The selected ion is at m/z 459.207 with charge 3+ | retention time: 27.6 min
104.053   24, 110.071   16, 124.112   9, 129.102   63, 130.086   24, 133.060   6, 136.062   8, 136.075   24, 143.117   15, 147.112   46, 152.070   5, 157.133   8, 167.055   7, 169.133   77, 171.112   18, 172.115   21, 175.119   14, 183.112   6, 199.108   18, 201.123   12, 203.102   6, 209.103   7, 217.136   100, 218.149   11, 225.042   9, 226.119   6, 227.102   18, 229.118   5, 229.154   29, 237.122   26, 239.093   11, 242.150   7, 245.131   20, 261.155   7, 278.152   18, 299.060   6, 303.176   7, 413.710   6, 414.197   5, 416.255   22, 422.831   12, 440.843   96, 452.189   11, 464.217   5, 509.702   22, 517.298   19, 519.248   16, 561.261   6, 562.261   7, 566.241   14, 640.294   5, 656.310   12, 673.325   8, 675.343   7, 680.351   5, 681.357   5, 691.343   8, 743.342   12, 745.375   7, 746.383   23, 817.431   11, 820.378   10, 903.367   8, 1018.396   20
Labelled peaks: 147.112 -> y1 | 261.155 -> y2 | 519.248 -> y5 | 656.310 -> y6 | 743.342 -> y7 | 903.367 -> y8 | 452.189 -> y8++ | 1018.396 -> y9 | 509.702 -> y9++ | 566.241 -> y10++ | 245.131 -> b2 | 129.102 -> y1-H2O | 130.086 -> y1-NH3 | 217.136 -> a2 | 104.053 -> imm. M | 110.071 -> imm. H
Peptide call: IMIDC(cam)SHGNSNK
Reliability: 99%
PTMs: carbamidomethylation on C5; Molecular formula: C54H90N18O20S2; Calculated mass: 1374.6020 Da; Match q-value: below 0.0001; From protein: Phospho-2-dehydro-3-deoxyheptonate aldolase, phenylalanine-inhibited (ARO3, P14843); Residues: 275-286; Protein's organism: Saccharomyces cerevisiae; Precursor neutral mass: 1374.599 Da; Stretches of unproven order: I1-M2, G8-S10

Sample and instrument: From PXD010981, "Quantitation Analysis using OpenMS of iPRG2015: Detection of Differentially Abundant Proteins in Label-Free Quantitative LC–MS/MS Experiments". Material from Saccharomyces cerevisiae was analysed. Recorded for this sample: strain: S288c (ATCC 204508); material: tryptic digest of whole cells with spiked-in protein digests; spike-in mixture: sample 1. Cleaved with trypsin. Data were collected with HCD fragmentation on Q Exactive.